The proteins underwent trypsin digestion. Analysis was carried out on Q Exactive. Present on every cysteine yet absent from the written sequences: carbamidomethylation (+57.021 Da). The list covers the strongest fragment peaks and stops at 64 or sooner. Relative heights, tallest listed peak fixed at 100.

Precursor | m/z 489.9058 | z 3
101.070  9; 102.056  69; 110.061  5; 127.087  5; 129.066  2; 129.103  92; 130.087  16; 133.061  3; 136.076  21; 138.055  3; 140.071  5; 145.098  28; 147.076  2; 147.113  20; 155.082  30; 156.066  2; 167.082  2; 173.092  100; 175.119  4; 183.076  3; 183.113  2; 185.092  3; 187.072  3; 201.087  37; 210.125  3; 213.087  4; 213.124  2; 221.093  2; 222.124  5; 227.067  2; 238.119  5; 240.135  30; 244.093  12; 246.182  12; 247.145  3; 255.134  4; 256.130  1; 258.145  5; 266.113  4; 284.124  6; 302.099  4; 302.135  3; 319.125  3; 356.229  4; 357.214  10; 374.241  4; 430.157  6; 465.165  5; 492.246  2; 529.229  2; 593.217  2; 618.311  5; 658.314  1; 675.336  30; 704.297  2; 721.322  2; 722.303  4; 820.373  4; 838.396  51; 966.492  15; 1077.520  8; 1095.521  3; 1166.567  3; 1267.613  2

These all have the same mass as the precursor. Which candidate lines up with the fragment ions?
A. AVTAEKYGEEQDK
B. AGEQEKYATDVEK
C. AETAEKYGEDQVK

The peptide is AETAEKYGEDQVK (C). How many b and y ions match? 1 for A, 2 for B and 12 for C.

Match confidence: 0.99
Peaks accounted for: 101.070 = Q immonium, 102.056 = E immonium, 129.103 = y1-H2O+, 130.087 = y1-NH3+, 136.076 = Y immonium, 147.113 = y1+, 173.092 = a2+, 183.076 = b2-H2O+, 187.072 = int(GE), 201.087 = b2+, 221.093 = int(YG), 240.135 = int(EK-H2O), 244.093 = int(DQ), 246.182 = y2+, 258.145 = int(EK), 284.124 = b3-H2O+, 302.099 = int(GED), 302.135 = b3+, 356.229 = y3-H2O+, 357.214 = y3-NH3+, 374.241 = y3+, 430.157 = int(GEDQ), 465.165 = int(YGED), 492.246 = int(AEKY), 618.311 = y5+, 658.314 = y6-NH3+, 675.336 = y6+, 838.396 = y7+, 966.492 = y8+, 1077.520 = y9-H2O+, 1095.521 = y9+, 1166.567 = y10+, 1267.613 = y11+